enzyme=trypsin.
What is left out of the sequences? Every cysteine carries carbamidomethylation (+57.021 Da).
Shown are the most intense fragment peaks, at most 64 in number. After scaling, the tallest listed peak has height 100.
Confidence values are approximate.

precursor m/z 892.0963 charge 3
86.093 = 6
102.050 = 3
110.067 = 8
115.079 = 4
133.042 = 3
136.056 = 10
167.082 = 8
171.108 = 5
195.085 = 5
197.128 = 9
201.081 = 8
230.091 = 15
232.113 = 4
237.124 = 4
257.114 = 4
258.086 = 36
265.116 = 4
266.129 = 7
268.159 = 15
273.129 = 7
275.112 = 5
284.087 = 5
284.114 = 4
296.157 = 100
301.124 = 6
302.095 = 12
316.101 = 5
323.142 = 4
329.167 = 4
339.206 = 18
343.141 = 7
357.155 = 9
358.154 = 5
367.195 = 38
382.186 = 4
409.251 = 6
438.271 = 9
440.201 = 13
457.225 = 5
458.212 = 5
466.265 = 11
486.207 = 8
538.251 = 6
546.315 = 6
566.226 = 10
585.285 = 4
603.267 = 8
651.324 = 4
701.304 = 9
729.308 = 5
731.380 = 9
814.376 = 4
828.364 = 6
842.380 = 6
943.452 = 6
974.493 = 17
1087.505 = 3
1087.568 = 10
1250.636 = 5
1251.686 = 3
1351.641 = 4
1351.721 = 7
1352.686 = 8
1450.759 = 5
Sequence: (-17.03)-QIAAVAEDGEPCVTYIGADGAGHYVK 0.90
Modified residues: cyclisation to pyroglutamate on the N-terminus; Monoisotopic mass: 2673.2381 Da; Explained intensity: 52%; Backbone bonds with an ion: 11 of 25; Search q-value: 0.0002; Observed mass: 2673.267 Da; Order not fixed by the main ion series: Q1-A3, A6-C12, G17-D19, G20-G22, Y24-K26
Peak annotations:
- b3, 296.157
- b4, 367.195
- a4, 339.206
- y10, 974.493
- a3, 268.159
- b5, 466.265
- y11, 1087.568
- a2, 197.128
- y7, 731.380
- a5, 438.271
- internal EPCV, 486.207
- internal AGH, 266.129
- y3, 409.251
- y4, 546.315
- internal GADG, 301.124
- internal GHY, 358.154
- internal PCVT, 458.212
- internal GHYV, 457.225
- y14, 1450.759
- y12, 1250.636
- y6-NH3²⁺, 329.167
- y13, 1351.641
- y2-NH3²⁺, 115.079
- imm C(cam), 133.042